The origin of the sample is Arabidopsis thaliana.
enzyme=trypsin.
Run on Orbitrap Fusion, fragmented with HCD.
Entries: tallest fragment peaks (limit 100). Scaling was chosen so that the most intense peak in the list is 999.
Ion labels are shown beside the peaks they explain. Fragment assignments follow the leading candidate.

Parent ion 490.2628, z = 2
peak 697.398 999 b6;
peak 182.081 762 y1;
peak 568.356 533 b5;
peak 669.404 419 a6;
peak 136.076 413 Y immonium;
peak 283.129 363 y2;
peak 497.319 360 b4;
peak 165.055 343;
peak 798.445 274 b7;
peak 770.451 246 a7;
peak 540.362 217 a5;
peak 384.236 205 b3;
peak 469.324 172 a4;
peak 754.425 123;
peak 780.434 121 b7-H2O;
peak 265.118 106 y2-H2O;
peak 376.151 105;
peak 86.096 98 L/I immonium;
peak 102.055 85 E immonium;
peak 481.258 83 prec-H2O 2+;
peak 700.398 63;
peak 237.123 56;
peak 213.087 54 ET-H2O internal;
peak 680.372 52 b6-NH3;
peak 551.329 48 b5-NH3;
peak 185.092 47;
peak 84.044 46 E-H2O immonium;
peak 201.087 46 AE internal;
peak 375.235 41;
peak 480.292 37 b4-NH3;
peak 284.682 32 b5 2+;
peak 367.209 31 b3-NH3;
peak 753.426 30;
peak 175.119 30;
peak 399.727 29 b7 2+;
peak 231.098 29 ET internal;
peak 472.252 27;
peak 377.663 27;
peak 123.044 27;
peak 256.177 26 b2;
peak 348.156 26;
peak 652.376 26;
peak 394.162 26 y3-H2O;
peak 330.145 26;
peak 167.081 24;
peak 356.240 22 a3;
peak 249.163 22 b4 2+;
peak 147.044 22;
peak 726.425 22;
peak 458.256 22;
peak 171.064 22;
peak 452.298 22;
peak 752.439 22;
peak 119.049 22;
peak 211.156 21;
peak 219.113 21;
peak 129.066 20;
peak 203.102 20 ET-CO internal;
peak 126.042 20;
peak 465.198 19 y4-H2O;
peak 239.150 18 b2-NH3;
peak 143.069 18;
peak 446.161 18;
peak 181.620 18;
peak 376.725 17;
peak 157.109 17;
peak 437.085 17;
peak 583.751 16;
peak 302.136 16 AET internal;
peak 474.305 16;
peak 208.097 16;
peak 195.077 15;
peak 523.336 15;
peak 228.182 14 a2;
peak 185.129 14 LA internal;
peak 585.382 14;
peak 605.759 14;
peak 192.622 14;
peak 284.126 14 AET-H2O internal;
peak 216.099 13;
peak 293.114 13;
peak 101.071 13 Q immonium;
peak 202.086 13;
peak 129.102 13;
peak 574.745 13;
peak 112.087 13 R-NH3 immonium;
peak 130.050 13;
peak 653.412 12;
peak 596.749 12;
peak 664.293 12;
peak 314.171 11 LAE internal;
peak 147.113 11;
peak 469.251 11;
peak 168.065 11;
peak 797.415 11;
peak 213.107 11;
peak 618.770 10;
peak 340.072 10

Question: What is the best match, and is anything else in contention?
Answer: RVQLAETY, probability 99%

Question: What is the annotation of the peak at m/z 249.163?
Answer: The ion observed at m/z 249.163 is b4 2+. It represents the first 4 residues (RVQL), charge 2+.

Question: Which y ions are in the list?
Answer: y1 and y2.

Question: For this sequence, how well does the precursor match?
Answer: m/z (calc) = 490.2640; error = -2.4 ppm.

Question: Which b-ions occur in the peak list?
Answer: b2, b3, b4, b5, b6 and b7.